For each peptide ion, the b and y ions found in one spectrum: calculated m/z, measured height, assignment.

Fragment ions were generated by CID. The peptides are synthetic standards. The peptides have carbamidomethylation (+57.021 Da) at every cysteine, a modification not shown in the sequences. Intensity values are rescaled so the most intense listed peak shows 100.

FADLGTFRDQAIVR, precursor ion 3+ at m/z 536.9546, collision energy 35
175.119 : 1% "y1"
194.139 : 1% "y3++"
219.113 : 10% "b2"
274.187 : 1% "y2"
293.687 : 1% "y5++"
334.140 : 13% "b3"
387.271 : 1% "y3"
429.251 : 2% "y7++"
447.224 : 7% "b4"
454.735 : 1% "b8++"
458.309 : 3% "y4"
502.785 : 6% "y8++"
504.245 : 3% "b5"
512.248 : 1% "b9++"
553.309 : 6% "y9++"
576.278 : 1% "b10++"
581.820 : 34% "y10++"
586.367 : 1% "y5"
605.293 : 1% "b6"
611.796 : 1% "b11++"
638.362 : 20% "y11++"
668.338 : 1% "b12++"
695.875 : 100% "y12++"
701.394 : 1% "y6"
717.872 : 1% "b13++"
731.394 : 16% "y13++"
752.361 : 1% "b7"
857.495 : 1% "y7"
908.462 : 1% "b8"
1004.564 : 1% "y8"
1023.489 : 1% "b9"
1151.548 : 1% "b10"
1222.585 : 1% "b11"
1335.669 : 1% "b12"

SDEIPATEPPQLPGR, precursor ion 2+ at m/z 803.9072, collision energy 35
232.140 : 1% "y2"
329.193 : 10% "y3"
332.109 : 10% "b3"
382.724 : 1% "y7++"
442.277 : 4% "y4"
445.193 : 15% "b4"
447.246 : 1% "y8++"
497.769 : 1% "y9++"
542.246 : 1% "b5"
570.336 : 1% "y5"
581.814 : 100% "y11++"
613.283 : 2% "b6"
638.356 : 7% "y12++"
667.389 : 3% "y6"
702.878 : 2% "y13++"
714.330 : 10% "b7"
760.391 : 1% "y14++"
764.441 : 99% "y7"
843.373 : 53% "b8"
893.484 : 16% "y8"
940.426 : 1% "b9"
994.532 : 8% "y9"
1037.479 : 1% "b10"
1065.569 : 3% "y10"
1162.621 : 79% "y11"
1165.537 : 5% "b11"
1275.706 : 1% "y12"
1278.621 : 16% "b12"
1375.674 : 1% "b13"
1432.695 : 1% "b14"

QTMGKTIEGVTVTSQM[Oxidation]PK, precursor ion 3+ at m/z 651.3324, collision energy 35
230.114 : 2% "b2"
244.166 : 6% "y2"
260.133 : 1% "y4++"
324.163 : 1% "b6++"
354.173 : 1% "y6++"
361.154 : 1% "b3"
391.201 : 13% "y3"
403.707 : 5% "y7++"
418.175 : 2% "b4"
445.226 : 6% "b8++"
454.231 : 8% "y8++"
519.260 : 23% "y4"
523.271 : 13% "b10++"
532.276 : 4% "y10++"
546.270 : 4% "b5"
573.795 : 27% "b11++"
596.798 : 7% "y11++"
606.292 : 62% "y5"
623.329 : 29% "b12++"
647.318 : 1% "b6"
653.340 : 1% "y12++"
673.853 : 20% "b13++"
707.339 : 100% "y6"
717.369 : 8% "b14++"
760.402 : 2% "b7"
767.911 : 3% "y14++"
781.398 : 15% "b15++"
796.422 : 5% "y15++"
806.408 : 28% "y7"
854.916 : 23% "b16++"
861.942 : 10% "y16++"
889.445 : 5% "b8"
903.442 : 3% "b17++"
907.455 : 29% "y8"
912.466 : 1% "y17++"
946.466 : 2% "b9"
1006.524 : 1% "y9"
1045.535 : 7% "b10"
1063.545 : 1% "y10"
1146.582 : 2% "b11"
1245.651 : 1% "b12"
1305.672 : 1% "y12"
1346.698 : 1% "b13"

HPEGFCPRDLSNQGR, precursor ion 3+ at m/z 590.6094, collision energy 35
175.119 : 1% "y1"
211.095 : 1% "b4++"
232.140 : 1% "y2"
235.119 : 13% "b2"
281.141 : 1% "y5++"
360.199 : 1% "y3"
364.162 : 1% "b3"
395.196 : 1% "y7++"
413.171 : 1% "b7++"
421.183 : 1% "b4"
473.247 : 1% "y8++"
474.242 : 2% "y4"
491.222 : 3% "b8++"
521.773 : 2% "y9++"
548.735 : 2% "b9++"
561.274 : 2% "y5"
568.251 : 3% "b5"
601.788 : 3% "y10++"
605.277 : 1% "b10++"
648.793 : 1% "b11++"
674.358 : 4% "y6"
675.323 : 4% "y11++"
703.833 : 59% "y12++"
728.282 : 1% "b6"
768.355 : 67% "y13++"
789.385 : 2% "y7"
798.355 : 3% "b14++"
816.881 : 100% "y14++"
825.335 : 1% "b7"
945.486 : 1% "y8"
1042.539 : 1% "y9"
1096.463 : 1% "b9"
1349.638 : 1% "y11"
1410.622 : 1% "b12"

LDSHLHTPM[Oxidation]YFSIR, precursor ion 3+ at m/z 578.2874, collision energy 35
175.119 : 1% "y1"
227.108 : 1% "b4++"
229.118 : 5% "b2"
288.203 : 1% "y2"
316.150 : 2% "b3"
343.187 : 2% "y5++"
352.180 : 3% "b6++"
375.235 : 7% "y3"
402.704 : 8% "b7++"
416.705 : 1% "y6++"
451.230 : 1% "b8++"
453.209 : 6% "b4"
465.231 : 100% "y7++"
515.755 : 32% "y8++"
522.303 : 12% "y4"
524.748 : 14% "b9++"
566.293 : 92% "b5"
584.284 : 2% "y9++"
606.279 : 4% "b10++"
640.826 : 13% "y10++"
679.814 : 4% "b11++"
685.367 : 22% "y5"
703.352 : 13% "b6"
709.356 : 12% "y11++"
723.330 : 1% "b12++"
752.872 : 42% "y12++"
779.872 : 1% "b13++"
804.400 : 26% "b7"
810.385 : 19% "y13++"
832.402 : 4% "y6"
901.453 : 1% "b8"
929.455 : 13% "y7"
1030.503 : 3% "y8"
1048.488 : 1% "b9"
1167.562 : 2% "y9"
1211.551 : 1% "b10"
1280.646 : 1% "y10"
1358.620 : 1% "b11"

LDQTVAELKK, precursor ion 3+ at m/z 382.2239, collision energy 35
138.108 : 1% "y2++"
147.113 : 3% "y1"
194.650 : 2% "y3++"
229.118 : 20% "b2"
259.171 : 1% "y4++"
275.208 : 2% "y2"
294.689 : 8% "y5++"
344.224 : 4% "y6++"
357.177 : 3% "b3"
388.292 : 4% "y3"
394.747 : 11% "y7++"
458.225 : 5% "b4"
458.777 : 46% "y8++"
516.290 : 100% "y9++"
517.334 : 57% "y4"
557.293 : 4% "b5"
588.372 : 15% "y5"
628.330 : 1% "b6"
687.440 : 2% "y6"
757.373 : 1% "b7"
788.488 : 3% "y7"
870.457 : 1% "b8"

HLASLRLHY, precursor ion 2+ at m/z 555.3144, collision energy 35
182.081 : 16% "y1"
205.113 : 1% "b4++"
251.150 : 47% "b2"
319.140 : 8% "y2"
322.187 : 20% "b3"
351.208 : 1% "y5++"
396.248 : 3% "b7++"
409.219 : 5% "b4"
430.243 : 4% "y7++"
432.224 : 3% "y3"
464.777 : 100% "b8++"
486.785 : 14% "y8++"
522.303 : 8% "b5"
588.325 : 4% "y4"
678.405 : 11% "b6"
701.409 : 5% "y5"
788.441 : 14% "y6"
791.489 : 6% "b7"
859.478 : 72% "y7"
928.548 : 15% "b8"
972.562 : 9% "y8"

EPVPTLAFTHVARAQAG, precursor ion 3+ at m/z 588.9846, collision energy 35
227.103 : 1% "b2"
275.135 : 1% "y3"
287.159 : 1% "y6++"
326.171 : 1% "b3"
336.693 : 1% "y7++"
346.172 : 1% "y4"
405.222 : 5% "y8++"
423.224 : 1% "b4"
455.746 : 7% "y9++"
502.273 : 3% "y5"
524.271 : 1% "b5"
529.281 : 31% "y10++"
547.287 : 1% "b10++"
564.799 : 24% "y11++"
573.310 : 5% "y6"
596.822 : 1% "b11++"
621.341 : 12% "y12++"
632.340 : 1% "b12++"
637.356 : 1% "b6"
671.865 : 5% "y13++"
672.379 : 6% "y7"
708.393 : 1% "b7"
710.391 : 1% "b13++"
720.391 : 100% "y14++"
769.926 : 9% "y15++"
809.438 : 1% "y8"
809.939 : 1% "b15++"
818.452 : 1% "y16++"
845.457 : 1% "b16++"
855.461 : 1% "b8"
910.485 : 1% "y9"
956.509 : 1% "b9"
1057.554 : 1% "y10"
1439.775 : 1% "y14"

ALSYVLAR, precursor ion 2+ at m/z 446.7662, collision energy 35
175.119 : 2% "y1"
185.128 : 26% "b2"
246.156 : 18% "y2"
272.160 : 9% "b3"
311.190 : 1% "y5++"
354.706 : 7% "y6++"
359.240 : 16% "y3"
411.248 : 2% "y7++"
435.224 : 4% "b4"
458.309 : 15% "y4"
534.292 : 11% "b5"
621.372 : 14% "y5"
647.376 : 15% "b6"
708.404 : 100% "y6"
718.413 : 4% "b7"
821.488 : 1% "y7"

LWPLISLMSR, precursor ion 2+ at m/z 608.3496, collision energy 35
175.119 : 1% "y1"
262.151 : 2% "y2"
297.157 : 1% "y5++"
300.171 : 30% "b2"
393.191 : 5% "y3"
397.223 : 2% "b3"
410.241 : 1% "y7++"
458.768 : 49% "y8++"
506.276 : 6% "y4"
510.307 : 3% "b4"
551.807 : 9% "y9++"
593.308 : 20% "y5"
623.392 : 6% "b5"
706.392 : 5% "y6"
710.424 : 3% "b6"
819.476 : 2% "y7"
823.508 : 4% "b7"
916.528 : 100% "y8"
954.548 : 4% "b8"
1041.580 : 3% "b9"

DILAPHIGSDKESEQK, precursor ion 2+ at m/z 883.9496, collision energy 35
275.171 : 2% "y2"
342.202 : 9% "b3"
404.214 : 1% "y3"
409.232 : 1% "b8++"
413.239 : 5% "b4"
491.246 : 10% "y4"
504.236 : 1% "y9++"
510.261 : 2% "b10++"
510.292 : 2% "b5"
560.778 : 2% "y10++"
574.309 : 1% "b11++"
620.289 : 7% "y5"
629.307 : 21% "y11++"
647.351 : 11% "b6"
677.833 : 100% "y12++"
682.346 : 1% "b13++"
713.352 : 22% "y13++"
746.868 : 2% "b14++"
748.384 : 19% "y6"
760.435 : 23% "b7"
769.894 : 21% "y14++"
810.897 : 7% "b15++"
817.457 : 9% "b8"
826.436 : 29% "y15++"
863.411 : 5% "y7"
904.489 : 2% "b9"
950.443 : 6% "y8"
1007.464 : 48% "y9"
1019.516 : 15% "b10"
1120.548 : 22% "y10"
1147.611 : 4% "b11"
1257.607 : 8% "y11"
1276.653 : 6% "b12"
1354.660 : 60% "y12"
1363.685 : 1% "b13"
1425.697 : 5% "y13"
1492.728 : 13% "b14"
1538.781 : 1% "y14"
1620.786 : 1% "b15"
1651.865 : 1% "y15"

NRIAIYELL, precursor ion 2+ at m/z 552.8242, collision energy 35
228.140 : 1% "b4++"
245.186 : 9% "y2"
271.151 : 2% "b2"
366.214 : 1% "b6++"
374.229 : 6% "y3"
384.235 : 1% "b3"
430.735 : 28% "b7++"
455.272 : 5% "b4"
487.277 : 100% "b8++"
495.803 : 1% "y8++"
537.292 : 22% "y4"
568.357 : 33% "b5"
650.376 : 3% "y5"
721.413 : 1% "y6"
731.420 : 13% "b6"
834.497 : 2% "y7"
860.462 : 34% "b7"
973.547 : 11% "b8"
990.598 : 1% "y8"

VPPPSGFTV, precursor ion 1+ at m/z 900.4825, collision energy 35
294.181 : 1% "b3"
366.202 : 1% "y3"
391.234 : 1% "b4"
423.224 : 1% "y4"
478.266 : 1% "b5"
510.256 : 1% "y5"
535.287 : 2% "b6"
607.309 : 4% "y6"
682.356 : 11% "b7"
704.361 : 100% "y7"
783.404 : 9% "b8"
801.414 : 49% "y8"